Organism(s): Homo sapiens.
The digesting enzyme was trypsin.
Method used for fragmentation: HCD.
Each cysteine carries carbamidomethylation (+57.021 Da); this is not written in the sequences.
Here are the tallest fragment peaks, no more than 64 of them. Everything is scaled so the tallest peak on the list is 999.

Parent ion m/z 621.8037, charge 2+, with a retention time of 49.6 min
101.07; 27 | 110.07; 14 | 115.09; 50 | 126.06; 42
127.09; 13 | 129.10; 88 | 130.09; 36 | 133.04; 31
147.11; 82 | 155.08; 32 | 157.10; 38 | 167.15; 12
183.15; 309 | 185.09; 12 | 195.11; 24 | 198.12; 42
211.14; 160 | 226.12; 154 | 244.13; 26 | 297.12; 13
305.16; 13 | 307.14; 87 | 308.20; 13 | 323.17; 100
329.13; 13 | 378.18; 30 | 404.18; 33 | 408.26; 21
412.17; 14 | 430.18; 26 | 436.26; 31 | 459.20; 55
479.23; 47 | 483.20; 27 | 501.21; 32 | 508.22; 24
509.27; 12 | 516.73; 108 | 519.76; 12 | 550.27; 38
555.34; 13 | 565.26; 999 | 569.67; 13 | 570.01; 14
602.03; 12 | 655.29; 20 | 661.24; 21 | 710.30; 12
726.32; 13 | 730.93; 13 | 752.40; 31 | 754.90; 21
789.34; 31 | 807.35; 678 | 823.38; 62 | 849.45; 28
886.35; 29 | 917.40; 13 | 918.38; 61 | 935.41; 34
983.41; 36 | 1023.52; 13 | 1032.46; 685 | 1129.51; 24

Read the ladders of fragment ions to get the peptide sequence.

Precursor record: m/z 621.8037 | charge 2+ | neutral mass 1241.593 Da.

In the y series, reading runs from the C-terminus and begins at water plus a proton (19.018):
y1 147.11: +128.09 = K
y2 307.14: +160.03 = C(+57.02)
y3 378.18: +71.04 = A
y4 479.23: +101.05 = T
y5 550.27: +71.04 = A
y6 710.30: +160.03 = C(+57.02)
y7 807.35: +97.05 = P
y8 935.41: +128.06 = Q
y9 1032.46: +97.05 = P
y10 1129.51: +97.05 = P
Final y -> MH+: 113.09 = L/I

Stepping through the b ions from the N-terminus, beginning from a proton (1.007):
b2 211.14: +210.13 = a mass that would fit L/I + P
b3 308.20: +97.06 = P
b4 436.26: +128.06 = Q

The assignment is LPPQPCATACK, and calculation gives its mass as 1241.590 Da. Note that the steps do not separate L from I.

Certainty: near certain, 99%
Explained peaks: 101.07 = imm Q; 129.10 = y(1)-H2O; 130.09 = y(1)-NH3; 133.04 = imm C(cam); 147.11 = y(1); 183.15 = a(2); 195.11 = int PP; 198.12 = int PQ-CO; 211.14 = b(2); 226.12 = int PQ; 244.13 = int ATA; 307.14 = y(2); 308.20 = b(3); 323.17 = int PPQ; 329.13 = int PCA; 378.18 = y(3); 404.18 = y(7)(2+); 408.26 = a(4); 430.18 = int PCAT; 436.26 = b(4); 459.20 = y(8)-H2O(2+); 479.23 = y(4); 483.20 = int PQPC; 501.21 = int PCATA; 508.22 = y(9)-NH3(2+); 516.73 = y(9)(2+); 550.27 = y(5); 565.26 = y(10)(2+); 655.29 = int PQPCAT; 661.24 = int PCATAC; 710.30 = y(6); 789.34 = y(7)-H2O; 807.35 = y(7); 917.40 = y(8)-H2O; 918.38 = y(8)-NH3; 935.41 = y(8); 1032.46 = y(9); 1129.51 = y(10)